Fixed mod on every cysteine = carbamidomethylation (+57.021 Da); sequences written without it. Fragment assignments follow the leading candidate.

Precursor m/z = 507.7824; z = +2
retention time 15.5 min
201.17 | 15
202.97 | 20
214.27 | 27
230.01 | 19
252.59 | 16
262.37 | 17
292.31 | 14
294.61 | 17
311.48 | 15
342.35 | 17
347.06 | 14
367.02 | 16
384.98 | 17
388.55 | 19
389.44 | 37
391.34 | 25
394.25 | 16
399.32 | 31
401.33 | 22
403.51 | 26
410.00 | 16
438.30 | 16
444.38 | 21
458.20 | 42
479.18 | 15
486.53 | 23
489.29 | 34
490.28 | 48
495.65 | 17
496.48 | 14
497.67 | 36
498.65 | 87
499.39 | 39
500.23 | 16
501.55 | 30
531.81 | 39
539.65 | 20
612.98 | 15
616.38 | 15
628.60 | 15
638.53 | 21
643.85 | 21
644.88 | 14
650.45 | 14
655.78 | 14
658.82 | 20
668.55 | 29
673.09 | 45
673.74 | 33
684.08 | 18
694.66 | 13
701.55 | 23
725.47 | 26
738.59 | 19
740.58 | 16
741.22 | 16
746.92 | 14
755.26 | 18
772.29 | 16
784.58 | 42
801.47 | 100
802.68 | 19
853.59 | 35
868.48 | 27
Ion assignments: [(214.27, "b2"), (342.35, "b3"), (388.55, "y4"), (399.32, "b4"), (401.33, "y8^2"), (458.20, "y9^2"), (498.65, "precursor-18^2"), (501.55, "y5"), (616.38, "y6"), (673.74, "y7"), (801.47, "y8"), (868.48, "b9")]
Sequences that fit:
1. VNQGDIGAIK (confidence 99%)
Intensity explained: 29% | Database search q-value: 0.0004

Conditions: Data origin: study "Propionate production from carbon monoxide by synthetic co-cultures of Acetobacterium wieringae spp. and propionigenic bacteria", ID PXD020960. The study covers Acetobacterium wieringae and Anaerotignum neopropionicum DSM 3847. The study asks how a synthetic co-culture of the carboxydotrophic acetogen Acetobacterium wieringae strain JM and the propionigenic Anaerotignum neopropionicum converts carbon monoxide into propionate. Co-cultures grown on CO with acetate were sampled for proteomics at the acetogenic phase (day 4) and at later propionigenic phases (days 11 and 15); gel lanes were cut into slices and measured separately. Recorded for this sample: strain: Acetobacterium wieringae strain JM + Anaerotignum neopropionicum DSM 3847; material: cell pellet; treatment: carbon monoxide with 20 mM acetate; medium: basal medium with 1 mM formate, 0.1 g/L yeast extract, 20 mM acetate, CO/N2/CO2 (50:30:20) headspace; time: day 4; extract: SDS lysate, in-gel trypsin digest; fraction: gel slice 2. The protein sample was treated with trypsin for digestion. Precursors were fragmented using CID; instrument: LTQ Orbitrap. MS2 resolution: low (0.5 m/z tolerance).